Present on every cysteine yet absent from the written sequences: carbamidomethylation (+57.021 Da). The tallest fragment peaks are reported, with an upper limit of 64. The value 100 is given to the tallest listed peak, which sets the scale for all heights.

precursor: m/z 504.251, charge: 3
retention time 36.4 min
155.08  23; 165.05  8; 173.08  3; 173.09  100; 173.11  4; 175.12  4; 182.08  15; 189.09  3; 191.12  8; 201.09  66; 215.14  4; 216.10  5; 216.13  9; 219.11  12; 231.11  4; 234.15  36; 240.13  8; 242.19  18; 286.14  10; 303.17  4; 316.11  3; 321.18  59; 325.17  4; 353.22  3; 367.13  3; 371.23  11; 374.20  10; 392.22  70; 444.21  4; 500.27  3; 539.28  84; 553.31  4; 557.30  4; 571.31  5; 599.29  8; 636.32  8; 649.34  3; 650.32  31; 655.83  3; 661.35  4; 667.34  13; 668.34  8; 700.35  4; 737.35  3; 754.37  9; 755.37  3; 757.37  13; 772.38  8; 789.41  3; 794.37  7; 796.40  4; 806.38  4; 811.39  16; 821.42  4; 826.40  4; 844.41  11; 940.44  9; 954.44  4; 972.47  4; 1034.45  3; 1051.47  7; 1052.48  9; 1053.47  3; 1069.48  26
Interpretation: AELKEEGSQFASSK
Est. probability: 0.99
PTMs: none
Formula: C64H103N17O25
Matched intensity: 81%
Cleavages seen: 11 of 13
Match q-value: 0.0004
From protein: Uncharacterized protein (THAPSDRAFT_268713, B8BZQ3)
Location: 176-189
Matched peaks: {"234.15": "y2 +SK", "321.18": "y3 +S", "392.22": "y4 +A", "539.28": "y5 +F", "667.34": "y6 +Q", "754.37": "y7 +S", "811.39": "y8 +G", "940.44": "y9 +E", "1069.48": "y10 +E", "599.29": "y11^2 +K", "655.83": "y12^2 +L", "201.09": "b2 +AE", "571.31": "b5 +LKE", "700.35": "b6 +E", "757.37": "b7 +G", "844.41": "b8 +S", "972.47": "b9 +Q", "216.13": "y2-18", "303.17": "y3-18", "374.20": "y4-18", "649.34": "y6-18", "650.32": "y6-17", "325.17": "y6-18^2", "737.35": "y7-17", "794.37": "y8-17", "1051.47": "y10-18", "826.40": "b8-18", "173.09": "a2", "191.12": "internal FA-28", "216.10": "internal SQ", "219.11": "internal FA", "242.19": "internal LK", "316.11": "internal EEG", "353.22": "internal ELK-18", "371.23": "internal ELK", "444.21": "internal KEEG", "500.27": "internal ELKE"}

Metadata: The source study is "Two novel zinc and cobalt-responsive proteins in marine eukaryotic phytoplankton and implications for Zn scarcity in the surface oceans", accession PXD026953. Sample details: organism: Thalassiosira pseudonana; strain: CCMP1335; material: whole cells; treatment: cobalt added (no zinc); time: log phase; medium: EDTA-buffered trace metal seawater medium. Protease for the digest: trypsin. Instrument: Q Exactive.